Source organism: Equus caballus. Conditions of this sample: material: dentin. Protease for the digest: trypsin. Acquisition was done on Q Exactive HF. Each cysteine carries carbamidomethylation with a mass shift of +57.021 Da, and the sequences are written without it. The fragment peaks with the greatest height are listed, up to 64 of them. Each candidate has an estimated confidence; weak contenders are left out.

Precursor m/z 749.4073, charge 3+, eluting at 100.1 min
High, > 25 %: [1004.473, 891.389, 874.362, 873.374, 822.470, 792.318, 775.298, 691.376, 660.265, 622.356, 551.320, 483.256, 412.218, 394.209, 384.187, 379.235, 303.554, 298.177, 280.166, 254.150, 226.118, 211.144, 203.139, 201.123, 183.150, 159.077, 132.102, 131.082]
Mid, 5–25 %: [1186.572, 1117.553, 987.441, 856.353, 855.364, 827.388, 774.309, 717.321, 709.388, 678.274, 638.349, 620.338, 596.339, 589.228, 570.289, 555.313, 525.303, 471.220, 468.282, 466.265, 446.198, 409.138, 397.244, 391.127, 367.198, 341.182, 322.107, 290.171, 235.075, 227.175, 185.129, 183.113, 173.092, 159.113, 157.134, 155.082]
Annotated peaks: y1+ at 132.102, y2-H2O+ at 185.129, y2+ at 203.139, internal-LSP-H2O at 280.166, y3+ at 290.171, internal-LSP at 298.177, b3+ at 322.107, internal-PTAN at 384.187, b4-H2O+ at 391.127, internal-PLSV at 397.244, b4+ at 409.138, internal-PLSVA at 468.282, internal-PTANV at 483.256, b6-H2O+ at 589.228, internal-PTANVL at 596.339, b7-H2O+ at 660.265, b7+ at 678.274, b8-H2O+ at 774.309, b8-NH3+ at 775.298, b8+ at 792.318, b9-CH4SO+ at 827.388, b9-H2O+ at 873.374, b9-NH3+ at 874.362, b9+ at 891.389, b10-NH3+ at 987.441, b10+ at 1004.473, b11+ at 1117.553, b12-H2O+ at 1186.572
What it could be:
* SSM[Oxidation]SPTANVLLSPLSVATALSAL - 0.90
Modified residues: oxidation on M3 | Molecular formula: C97H168N24O34S | Calculated monoisotopic mass: 2245.1875 Da | Mass error: +5.6 ppm | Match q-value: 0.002 | Neutral mass: 2245.200 Da | Termini: one end was not made by the enzyme | Residues the ladder does not order: S1-M3, P5-A7, S12-L20